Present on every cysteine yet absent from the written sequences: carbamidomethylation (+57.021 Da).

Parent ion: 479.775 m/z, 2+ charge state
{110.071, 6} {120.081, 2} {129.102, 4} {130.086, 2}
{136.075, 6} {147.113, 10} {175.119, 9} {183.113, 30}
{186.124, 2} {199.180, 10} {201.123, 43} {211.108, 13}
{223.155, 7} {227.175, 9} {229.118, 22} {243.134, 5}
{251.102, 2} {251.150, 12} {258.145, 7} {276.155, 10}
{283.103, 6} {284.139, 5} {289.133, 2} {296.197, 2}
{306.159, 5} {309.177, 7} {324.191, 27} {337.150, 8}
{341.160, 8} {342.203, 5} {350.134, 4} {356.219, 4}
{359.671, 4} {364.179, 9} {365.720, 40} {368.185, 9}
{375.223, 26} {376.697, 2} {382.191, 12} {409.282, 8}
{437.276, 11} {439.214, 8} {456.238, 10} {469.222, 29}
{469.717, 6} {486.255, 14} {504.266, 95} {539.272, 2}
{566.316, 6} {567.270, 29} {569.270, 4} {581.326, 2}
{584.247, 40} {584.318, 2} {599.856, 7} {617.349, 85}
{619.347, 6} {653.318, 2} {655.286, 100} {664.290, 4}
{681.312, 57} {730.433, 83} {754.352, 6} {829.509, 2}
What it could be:
* EVLLEVQ[+0.9840]K | 0.99
Chemical formula: C43H75N9O15 | Calculated mass: 957.5383 Da | Intensity explained: 53% | Bonds covered: 6 of 7 | Protein: Protein kinase C and casein kinase substrate in neurons protein 2 (PACSIN2, Q9UNF0) | Residues: 246-253 | Organism: Homo sapiens | Measured neutral mass: 957.535 Da | Order not fixed by the main ion series: E1-V2
Matched peaks:
y4	504.266
y5	617.349
y6	730.433
a2	201.123
y6 2+	365.720
b3-H2O	324.191
y3	375.223
b2	229.118
y4-H2O	486.255
b2-H2O	211.108
b4-H2O	437.276
internal LL-CO	199.180
y2	276.155
y1	147.113
internal LL	227.175
y5 2+	309.177
y2-H2O	258.145
b5-H2O	566.316
internal LE	243.134
b3	342.203
y1-H2O	129.102
internal LLE	356.219
y1-NH3	130.086

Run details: Origin (species): Homo sapiens. The peptides come from proteins digested with trypsin. The data were collected using HCD fragmentation.